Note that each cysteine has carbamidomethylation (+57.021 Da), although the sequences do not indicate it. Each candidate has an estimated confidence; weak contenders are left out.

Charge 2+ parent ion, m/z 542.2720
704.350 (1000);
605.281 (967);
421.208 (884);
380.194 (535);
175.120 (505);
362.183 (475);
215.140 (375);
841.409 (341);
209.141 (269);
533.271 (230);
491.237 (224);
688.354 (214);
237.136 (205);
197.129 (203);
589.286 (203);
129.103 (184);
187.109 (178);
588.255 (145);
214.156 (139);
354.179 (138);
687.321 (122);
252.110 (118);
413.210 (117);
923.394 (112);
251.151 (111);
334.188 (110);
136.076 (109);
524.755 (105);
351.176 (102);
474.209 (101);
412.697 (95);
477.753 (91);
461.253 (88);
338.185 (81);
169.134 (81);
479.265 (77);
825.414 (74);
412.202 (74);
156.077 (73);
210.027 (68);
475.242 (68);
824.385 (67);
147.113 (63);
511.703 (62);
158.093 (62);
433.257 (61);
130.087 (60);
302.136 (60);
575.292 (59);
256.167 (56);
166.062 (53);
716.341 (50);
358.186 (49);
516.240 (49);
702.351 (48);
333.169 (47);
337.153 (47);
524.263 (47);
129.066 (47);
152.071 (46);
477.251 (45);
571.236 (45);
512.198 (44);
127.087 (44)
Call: ELHVNH(ox)YR
Chance of being right: 65%
Measured neutral mass: 1082.529 Da
Annotated peaks:
- 136.08: immonium Y
- 158.09: y1-NH3
- 175.12: y1
- 209.14: internal HV-CO
- 215.14: a2
- 237.14: internal HV
- 251.15: internal LH
- 338.19: y2
- 351.18: internal HVN
- 362.18: b3-H2O
- 380.19: b3
- 412.70: y6-NH3++
- 421.21: y6++
- 461.25: b4-H2O
- 474.21: y3-NH3
- 477.75: y7++
- 479.27: b4
- 491.24: y3
- 533.27: p-H2O++
- 575.29: b5-H2O
- 588.26: y4-NH3
- 605.28: y4
- 687.32: y5-NH3
- 704.35: y5
- 824.39: y6-NH3
- 841.41: y6

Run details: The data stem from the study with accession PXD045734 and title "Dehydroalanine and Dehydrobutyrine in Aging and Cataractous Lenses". The biological source of the sample is Homo sapiens. Sample conditions: material: lens fiber cells; extract: urea-insoluble fraction. The peptides result from digestion with trypsin. MS2 spectra: HCD, acquired on Q Exactive.